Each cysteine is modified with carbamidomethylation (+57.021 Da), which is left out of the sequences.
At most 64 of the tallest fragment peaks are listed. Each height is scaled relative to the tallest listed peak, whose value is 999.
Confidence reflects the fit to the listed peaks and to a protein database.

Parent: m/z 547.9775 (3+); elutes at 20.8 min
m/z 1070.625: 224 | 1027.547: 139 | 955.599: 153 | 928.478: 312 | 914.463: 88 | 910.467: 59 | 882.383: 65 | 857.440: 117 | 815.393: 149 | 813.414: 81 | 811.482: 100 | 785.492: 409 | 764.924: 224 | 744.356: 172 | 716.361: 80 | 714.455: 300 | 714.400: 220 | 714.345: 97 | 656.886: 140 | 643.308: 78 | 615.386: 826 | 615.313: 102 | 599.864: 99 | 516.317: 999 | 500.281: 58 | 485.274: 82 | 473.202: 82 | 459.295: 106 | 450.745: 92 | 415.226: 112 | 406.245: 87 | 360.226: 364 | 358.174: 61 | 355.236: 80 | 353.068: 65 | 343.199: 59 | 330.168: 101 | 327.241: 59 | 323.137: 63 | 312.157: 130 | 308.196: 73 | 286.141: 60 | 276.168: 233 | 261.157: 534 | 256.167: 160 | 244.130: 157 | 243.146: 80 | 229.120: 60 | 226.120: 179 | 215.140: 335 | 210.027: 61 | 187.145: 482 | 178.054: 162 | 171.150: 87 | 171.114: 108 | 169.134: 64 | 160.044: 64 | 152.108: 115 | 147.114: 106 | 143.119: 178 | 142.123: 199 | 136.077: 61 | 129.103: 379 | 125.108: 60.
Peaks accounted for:
| m/z | ion |
|---|---|
| 147.11 | y(1) +K |
| 261.16 | y(2) +N |
| 360.23 | y(3) +V |
| 459.30 | y(4) +V |
| 516.32 | y(5) +G |
| 615.39 | y(6) +V |
| 308.20 | y(6) 2+ |
| 714.46 | y(7) +V |
| 785.49 | y(8) +A |
| 955.60 | y(10) +GI |
| 1070.63 | y(11) +D |
| 599.86 | y(12) 2+ +K |
| 656.89 | y(13) 2+ +N |
| 714.40 | y(14) 2+ +N(deam) |
| 764.92 | y(15) 2+ +T |
| 215.14 | b(2) +LT |
| 330.17 | b(3) +N(deam) |
| 744.36 | b(7) |
| 857.44 | b(8) +I |
| 928.48 | b(9) +A |
| 1027.55 | b(10) +V |
| 129.10 | y(1)-H2O |
| 243.15 | y(2)-H2O |
| 244.13 | y(2)-NH3 |
| 343.20 | y(3)-NH3 |
| 312.16 | b(3)-H2O |
| 910.47 | b(9)-H2O |
| 187.15 | a(2) |
| 716.36 | a(7) |
| 143.12 | internal GI-CO |
| 171.11 | internal GI |
| 256.17 | internal VVG |
| 286.14 | internal DGI |
| 355.24 | internal VVGV |
| 358.17 | internal N(deam)NK |
| 473.20 | internal N(deam)NKD |
Assignment: LTN(deam)NKDGIAVVGVVNK, 99%
Elemental formula: C71H124N20O24
Calculated monoisotopic mass: 1640.9097 Da
Error: +0.6 ppm
Backbone bonds with an ion: 15 of 15
From protein: Zinc ribbon domain protein (KsCSTR_46720, Q1PW64)
Neutral mass: 1640.911 Da
Residues the ladder does not order: none

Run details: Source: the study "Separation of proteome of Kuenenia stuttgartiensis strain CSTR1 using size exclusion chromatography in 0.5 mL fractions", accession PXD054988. The analysed material came from Candidatus Kuenenia stuttgartensis. Sample conditions: run type: fraction series; strain: CSTR1; material: cell extract; extract: size exclusion fraction F18 (0.5 mL); fraction: F18. Enzyme: trypsin. MS/MS on Orbitrap Fusion, fragmentation by HCD.